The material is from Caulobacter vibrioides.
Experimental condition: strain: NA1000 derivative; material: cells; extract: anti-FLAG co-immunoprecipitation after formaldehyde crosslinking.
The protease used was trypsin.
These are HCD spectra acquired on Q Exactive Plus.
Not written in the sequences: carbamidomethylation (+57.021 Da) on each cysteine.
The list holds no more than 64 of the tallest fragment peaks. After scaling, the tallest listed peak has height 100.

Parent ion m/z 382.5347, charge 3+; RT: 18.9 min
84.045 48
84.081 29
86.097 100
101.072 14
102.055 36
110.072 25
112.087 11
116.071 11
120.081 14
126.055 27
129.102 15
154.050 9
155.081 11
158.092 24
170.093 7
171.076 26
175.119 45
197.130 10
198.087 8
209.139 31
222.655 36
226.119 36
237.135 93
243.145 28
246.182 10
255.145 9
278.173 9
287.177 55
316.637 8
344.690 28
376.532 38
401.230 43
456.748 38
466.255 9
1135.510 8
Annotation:
86.097,imm. L/I
287.177,y4++
84.045,imm. E-H2O
175.119,y1+
401.230,y6++
456.748,y7-H2O++
376.532,parent-H2O+++
102.055,imm. E
222.655,y3++
344.690,y5++
158.092,y1-NH3+
101.072,a1+
112.087,imm. R-NH3
278.173,y4-H2O++
198.087,b2-H2O+
Assignment: QSELDELRR [0.99]
Molecular formula: C46H80N16O18
Calculated monoisotopic mass: 1144.5836 Da
Share of listed intensity explained: 56%
Bonds covered: 5 of 8
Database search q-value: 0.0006
Protein match: Sec-independent protein translocase protein TatB (tatB, B8GX56)
Location: 57-65
Neutral mass: 1144.582 Da
Residues the ladder does not order: Q1-E3, L7-R8